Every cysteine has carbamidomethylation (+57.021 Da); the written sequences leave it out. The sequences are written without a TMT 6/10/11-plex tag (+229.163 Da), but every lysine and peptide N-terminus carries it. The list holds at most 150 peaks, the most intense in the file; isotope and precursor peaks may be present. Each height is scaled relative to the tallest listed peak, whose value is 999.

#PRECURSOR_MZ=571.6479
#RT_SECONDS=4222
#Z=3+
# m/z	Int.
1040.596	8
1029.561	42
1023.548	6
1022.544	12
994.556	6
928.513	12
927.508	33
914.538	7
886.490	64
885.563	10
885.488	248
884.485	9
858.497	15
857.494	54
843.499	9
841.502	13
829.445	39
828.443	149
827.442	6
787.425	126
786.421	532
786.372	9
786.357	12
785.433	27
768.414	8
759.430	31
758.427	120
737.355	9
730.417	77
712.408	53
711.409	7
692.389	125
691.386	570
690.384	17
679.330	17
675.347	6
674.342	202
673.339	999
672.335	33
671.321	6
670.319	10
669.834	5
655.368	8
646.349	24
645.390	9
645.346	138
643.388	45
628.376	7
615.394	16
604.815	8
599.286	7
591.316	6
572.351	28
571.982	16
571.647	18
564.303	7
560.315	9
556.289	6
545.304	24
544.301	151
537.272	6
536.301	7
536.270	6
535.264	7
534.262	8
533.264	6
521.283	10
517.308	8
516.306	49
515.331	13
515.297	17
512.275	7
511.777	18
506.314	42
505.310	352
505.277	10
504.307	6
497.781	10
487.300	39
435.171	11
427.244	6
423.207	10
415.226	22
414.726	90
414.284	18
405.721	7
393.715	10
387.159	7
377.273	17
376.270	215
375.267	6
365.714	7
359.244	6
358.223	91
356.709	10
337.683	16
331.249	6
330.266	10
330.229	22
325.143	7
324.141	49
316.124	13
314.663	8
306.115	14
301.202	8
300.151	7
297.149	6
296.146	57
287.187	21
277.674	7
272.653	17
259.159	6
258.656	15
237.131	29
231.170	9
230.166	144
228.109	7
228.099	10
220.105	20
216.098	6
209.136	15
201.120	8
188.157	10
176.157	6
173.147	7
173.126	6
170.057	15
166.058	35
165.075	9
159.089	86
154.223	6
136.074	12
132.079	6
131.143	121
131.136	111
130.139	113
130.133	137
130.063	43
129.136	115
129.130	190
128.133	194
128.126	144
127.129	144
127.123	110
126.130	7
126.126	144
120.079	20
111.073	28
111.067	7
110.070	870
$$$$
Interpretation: GAWEIVHWEK
ID confidence: 0.99
Other candidates: nothing close
Mods: only the fixed ones
Molecular formula: C76[13C]8H123N17[15N]2O19
Bond coverage: 9 of 9
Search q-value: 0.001
From protein: Phospholipid-transporting ATPase IA (Atp8a1, P70704)
Protein positions: 141-150
Neutral mass: 1711.922 Da
Specificity: one end was not made by the enzyme
Interpreted peaks: 673.339 is b4, 110.070 is Imm-H, 691.386 is y3, 786.421 is b5, 505.310 is y2, 885.488 is b6, 376.270 is y1, 674.342 is b4 isotope, 128.133 is reporter, 129.130 is reporter, 544.301 is b3, 828.443 is y4, 126.126 is reporter, 230.166 is cleaved tag, 127.129 is reporter, 128.126 is reporter, 645.346 is a4, 130.133 is reporter, 787.425 is b5 isotope, 692.389 is y3 isotope, 131.143 is reporter, 758.427 is a5, 129.136 is reporter, 130.139 is reporter, 131.136 is reporter, 127.123 is reporter, 358.223 is b2, 414.726 is y4++, 159.089 is Imm-W, 886.490 is b6 isotope, 296.146 is internal HW-CO, 857.494 is a6, 516.306 is a3, 324.141 is internal HW, 506.314 is y2 isotope, 487.300 is y2-H2O, 829.445 is y4 isotope, 927.508 is y5, 759.430 is a5 isotope, 237.131 is internal VH, 111.073 is Imm-H isotope, 545.304 is b3 isotope, 646.349 is a4 isotope, 415.226 is y4++ isotope, 330.229 is a2, 287.187 is b1, 511.777 is b7++, 571.647 is parent+++, 377.273 is y1 isotope, 571.982 is parent+++ isotope, 337.683 is y3-NH3++, 209.136 is internal VH-CO, 858.497 is a6 isotope, 316.124 is internal WE, 928.513 is y5 isotope, 1022.544 is b7, 423.207 is internal VHW, 231.170 is cleaved tag isotope, 517.308 is a3 isotope, 1040.596 is y6, 768.414 is b5-H2O, 604.815 is b8++, 325.143 is internal HW isotope, 126.130 is reporter, 512.275 is b7++ isotope, 387.159 is internal AWE, 405.721 is y4-H2O++, 675.347 is b4 2nd isotope, 994.556 is a7, 359.244 is y1-NH3, 1023.548 is b7 isotope, 297.149 is internal HW-CO isotope

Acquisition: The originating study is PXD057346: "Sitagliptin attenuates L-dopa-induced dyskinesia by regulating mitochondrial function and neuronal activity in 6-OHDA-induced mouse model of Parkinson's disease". The sample was prepared from Mus musculus. Sample conditions: run type: fraction series; material: striatum; mixed conditions: vehicle + L-dopa and sitagliptin + L-dopa; fraction: fraction 09. Cleavage enzyme: trypsin. MS2 spectra: HCD, acquired on Orbitrap Exploris 240.